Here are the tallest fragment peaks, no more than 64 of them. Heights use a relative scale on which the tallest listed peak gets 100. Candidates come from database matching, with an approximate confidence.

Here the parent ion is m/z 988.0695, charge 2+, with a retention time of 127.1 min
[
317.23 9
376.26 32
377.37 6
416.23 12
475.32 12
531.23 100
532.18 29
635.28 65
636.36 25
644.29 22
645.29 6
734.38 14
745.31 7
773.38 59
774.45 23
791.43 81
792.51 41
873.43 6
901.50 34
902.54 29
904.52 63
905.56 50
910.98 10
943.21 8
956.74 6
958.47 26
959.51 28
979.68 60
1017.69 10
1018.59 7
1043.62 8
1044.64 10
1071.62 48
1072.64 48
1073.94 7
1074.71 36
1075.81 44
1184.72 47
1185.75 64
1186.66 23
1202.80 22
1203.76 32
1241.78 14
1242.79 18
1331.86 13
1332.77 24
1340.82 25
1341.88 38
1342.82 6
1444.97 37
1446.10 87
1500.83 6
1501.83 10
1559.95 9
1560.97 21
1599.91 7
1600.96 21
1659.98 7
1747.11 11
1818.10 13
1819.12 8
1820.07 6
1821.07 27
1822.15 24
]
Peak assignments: y1 = 376.26, y2 = 475.32, y3 = 635.28, y4 = 734.38, y5 = 791.43, y6 = 904.52, y7 = 1017.69, y8 = 1074.71, y9 = 1202.80, y10 = 1331.86, y11 = 1444.97, y12 = 1559.95, b1 = 317.23, b2 = 416.23, b3 = 531.23, b4 = 644.29, b5 = 773.38, b6 = 901.50, b7 = 958.47, b8 = 1071.62, b9 = 1184.72, b10 = 1241.78, b11 = 1340.82, b12 = 1500.83, b13 = 1599.91, a5 = 745.31, a6 = 873.43, a8 = 1043.62, y1 isotope = 377.37, b3 isotope = 532.18, y3 isotope = 636.36, b4 isotope = 645.29, y5 isotope = 792.51, y7 isotope = 1018.59
Rank 1: (tmt)-SVDLEQGILGVC(cam)VK(tmt)
Estimated probability: 99%
Next best: none
Modifications: a TMT 6/10/11-plex tag on the N-terminus, carbamidomethylation on C12 and a TMT 6/10/11-plex tag on K14
Calculated monoisotopic mass: 1974.1225 Da
Bond coverage: 13 of 13
Protein match: 40S ribosomal protein S3 (PAPYR_4798, A0ABQ8ULE9)
Residues: 176-189

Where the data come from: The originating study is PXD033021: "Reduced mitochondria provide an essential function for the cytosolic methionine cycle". In terms of species, the sample is from Paratrimastix pyriformis. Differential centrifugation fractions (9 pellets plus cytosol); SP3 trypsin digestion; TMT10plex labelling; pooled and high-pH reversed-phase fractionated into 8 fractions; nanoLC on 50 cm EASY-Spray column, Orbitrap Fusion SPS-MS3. Sample details: material: cells; tmt channels: differential centrifugation subcellular fractions (LOPIT). The protease used was trypsin. Acquired on Orbitrap Fusion with CID. Fragment tolerance: 0.5 m/z.